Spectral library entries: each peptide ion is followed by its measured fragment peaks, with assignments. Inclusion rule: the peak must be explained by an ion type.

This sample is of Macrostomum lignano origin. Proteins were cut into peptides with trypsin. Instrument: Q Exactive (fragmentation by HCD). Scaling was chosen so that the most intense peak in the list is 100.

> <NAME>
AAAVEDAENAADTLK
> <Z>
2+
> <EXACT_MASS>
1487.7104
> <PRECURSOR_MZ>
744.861
ProductMz | intensity (%) | annotation
--- | --- | ---
102.055 | 5 | E immonium
115.087 | 27 | a2
129.103 | 26 | y1-H2O
130.086 | 6 | y1-NH3
143.082 | 61 | b2
143.118 | 40 | internal AV-CO
147.113 | 14 | y1
171.113 | 22 | internal AV
186.088 | 7 | internal NA
201.087 | 5 | internal AE
201.124 | 13 | internal VE-CO
214.119 | 100 | b3
229.119 | 14 | internal VE
242.150 | 18 | internal AAV
257.124 | 7 | internal NAA
260.197 | 7 | y2
285.193 | 24 | a4
300.155 | 7 | internal AVE
313.187 | 11 | b4
315.129 | 6 | internal AEN
316.113 | 5 | internal EDA
344.144 | 5 | internal VED
361.245 | 17 | y3
371.191 | 5 | internal AAVE
476.273 | 14 | y4
547.310 | 12 | y5
618.346 | 10 | y6
732.390 | 17 | y7
861.432 | 13 | y8
932.470 | 15 | y9
1047.497 | 26 | y10
1158.526 | 8 | y11-H2O
1176.539 | 33 | y11
1275.606 | 6 | y12
ID confidence: 0.99

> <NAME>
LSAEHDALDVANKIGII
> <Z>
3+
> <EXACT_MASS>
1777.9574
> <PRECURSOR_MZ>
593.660
ProductMz | intensity (%) | annotation
--- | --- | ---
110.072 | 68 | H immonium
132.102 | 100 | y1
173.129 | 54 | a2
183.113 | 18 | b2-H2O
201.124 | 63 | b2
244.166 | 16 | a3
254.150 | 15 | b3-H2O
314.183 | 27 | internal ANK
338.145 | 18 | internal AEH
356.229 | 23 | y7-NH3^2
412.291 | 23 | internal KIGI
413.249 | 20 | internal VANK
427.268 | 41 | internal ANKI
453.172 | 16 | internal AEHD
476.721 | 28 | b9^2
510.267 | 15 | a5
538.263 | 26 | b5
543.386 | 21 | y5
653.288 | 38 | b6
657.431 | 35 | y6
696.332 | 15 | a7
724.325 | 58 | b7
728.466 | 44 | y7
767.894 | 14 | b15^2
837.408 | 19 | b8
952.439 | 97 | b9
ID confidence: 0.99

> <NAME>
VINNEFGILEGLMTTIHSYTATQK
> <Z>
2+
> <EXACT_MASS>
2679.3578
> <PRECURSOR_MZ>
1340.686
ProductMz | intensity (%) | annotation
--- | --- | ---
101.071 | 19 | Q immonium
110.072 | 30 | H immonium
120.081 | 27 | F immonium
129.102 | 42 | y1-H2O
185.165 | 65 | a2
201.098 | 16 | internal NN-CO
213.160 | 55 | b2
228.134 | 26 | internal IN
229.093 | 90 | internal NN
244.093 | 40 | internal NE
258.145 | 34 | y2-NH3
275.172 | 18 | y2
327.203 | 42 | b3
342.178 | 19 | internal INN
358.136 | 100 | internal NNE
376.220 | 44 | y3
391.161 | 26 | internal NEF
441.245 | 34 | b4
447.256 | 26 | y4
448.182 | 19 | internal NEFG
471.223 | 33 | internal INNE
505.205 | 30 | internal NNEF
542.296 | 20 | a5
548.304 | 40 | y5
553.263 | 29 | b5-NH3
570.289 | 74 | b5
700.331 | 21 | b6-NH3
711.371 | 31 | y6
757.353 | 46 | b7-NH3
774.379 | 27 | b7
798.400 | 62 | y7
870.437 | 29 | b8-NH3
887.468 | 16 | b8
935.459 | 89 | y8
1048.541 | 22 | y9
1250.638 | 23 | y11
1381.681 | 23 | y12
1382.676 | 37 | y12 isotope
1551.784 | 31 | y14
1680.833 | 21 | y15
1681.829 | 34 | y15 isotope
1793.926 | 19 | y16
ID confidence: 0.99